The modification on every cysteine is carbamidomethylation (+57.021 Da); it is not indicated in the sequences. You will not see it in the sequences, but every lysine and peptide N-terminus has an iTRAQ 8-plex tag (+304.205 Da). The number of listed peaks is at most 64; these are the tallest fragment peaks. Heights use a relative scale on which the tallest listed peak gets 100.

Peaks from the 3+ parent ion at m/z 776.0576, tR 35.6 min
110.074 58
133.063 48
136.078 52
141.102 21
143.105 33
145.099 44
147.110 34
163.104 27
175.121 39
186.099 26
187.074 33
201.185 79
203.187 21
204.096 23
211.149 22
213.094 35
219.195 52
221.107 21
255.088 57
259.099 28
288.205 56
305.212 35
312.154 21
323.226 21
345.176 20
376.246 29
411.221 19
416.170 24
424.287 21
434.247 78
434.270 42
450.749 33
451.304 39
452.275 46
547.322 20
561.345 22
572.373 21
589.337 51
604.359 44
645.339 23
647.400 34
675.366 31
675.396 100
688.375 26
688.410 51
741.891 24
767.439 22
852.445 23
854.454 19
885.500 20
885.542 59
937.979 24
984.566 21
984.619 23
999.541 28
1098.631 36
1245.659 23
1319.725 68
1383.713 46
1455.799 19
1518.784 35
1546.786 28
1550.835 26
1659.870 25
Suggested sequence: ELGAPIVM[Oxidation]HDYLTGGFTAN
Confidence: 0.95
Other candidates: none
PTMs: oxidation on M8; Monoisotopic mass: 2325.1618 Da; Mass error: -4.6 ppm; Bonds covered: 11 of 18; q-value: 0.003; Order not shown by the fragments: L2-G3, P5-I6, M8-D10, T13-G15, F16-T17
Ions assigned: y1 133.06; immonium Y 136.08; y2-NH3 187.07; y2 204.10; tag ion 305.21; b1 434.25; b3 604.36; a4 647.40; b4 675.40; b6 885.54; b15^2 937.98; b7 984.62; b10-CH4SO 1319.73; b10 1383.71; a11 1518.78; b11 1546.79; b12 1659.87

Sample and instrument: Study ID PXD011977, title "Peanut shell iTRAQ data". Source species: Arachis hypogaea. Experimental condition: run type: fraction series; material: shell; extract: high-pH reversed-phase peptide fraction; itraq channels: mixed treatment conditions. Proteins were digested with trypsin. Recorded on TripleTOF 5600.